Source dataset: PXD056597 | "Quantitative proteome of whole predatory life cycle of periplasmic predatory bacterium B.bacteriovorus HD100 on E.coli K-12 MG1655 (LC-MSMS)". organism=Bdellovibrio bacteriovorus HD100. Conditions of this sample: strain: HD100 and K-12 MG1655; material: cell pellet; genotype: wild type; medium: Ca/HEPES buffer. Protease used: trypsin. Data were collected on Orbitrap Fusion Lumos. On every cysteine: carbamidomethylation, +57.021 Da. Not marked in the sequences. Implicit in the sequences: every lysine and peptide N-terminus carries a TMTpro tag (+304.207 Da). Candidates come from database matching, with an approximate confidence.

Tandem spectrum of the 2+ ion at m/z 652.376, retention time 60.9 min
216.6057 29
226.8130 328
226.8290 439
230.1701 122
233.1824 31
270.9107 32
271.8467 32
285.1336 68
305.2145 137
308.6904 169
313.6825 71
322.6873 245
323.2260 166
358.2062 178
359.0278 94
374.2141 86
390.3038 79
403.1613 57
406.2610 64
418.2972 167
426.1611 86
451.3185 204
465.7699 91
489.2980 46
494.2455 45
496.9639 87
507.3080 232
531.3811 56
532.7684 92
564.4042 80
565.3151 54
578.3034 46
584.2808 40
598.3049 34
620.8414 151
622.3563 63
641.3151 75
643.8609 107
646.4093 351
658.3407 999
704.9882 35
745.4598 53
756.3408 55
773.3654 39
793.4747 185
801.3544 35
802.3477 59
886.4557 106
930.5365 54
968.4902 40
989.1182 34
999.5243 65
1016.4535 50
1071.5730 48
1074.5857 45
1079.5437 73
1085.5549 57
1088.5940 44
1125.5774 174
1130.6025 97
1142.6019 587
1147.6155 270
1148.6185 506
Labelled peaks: y3 (374.2141) | y5 (658.3407) | y6 (773.3654) | y7 (886.4557) | b1 (418.2972) | b2 (531.3811) | b3 (646.4093) | b4 (793.4747) | b5 (930.5365) | b5 2+ (465.7699) | b7 2+ (565.3151) | y4-NH3 (494.2455) | y5-NH3 (641.3151) | y6-NH3 (756.3408) | a1 (390.3038) | prec-NH3 2+ (643.8609) | tag ion (305.2145)
Best candidate: LLDFHAQR (secure)
PTMs: only the fixed ones | Formula: C53[13C]7H95N15[15N]2O15 | Monoisotopic mass: 1302.7369 Da | Share of listed intensity explained: 33% | Backbone bonds with an ion: 6 of 7 | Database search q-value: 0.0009 | Protein: Phospholipase D family protein (Bd1516, Q6MMV7) | Species: Bdellovibrio bacteriovorus | Residues the ladder does not order: A6-Q7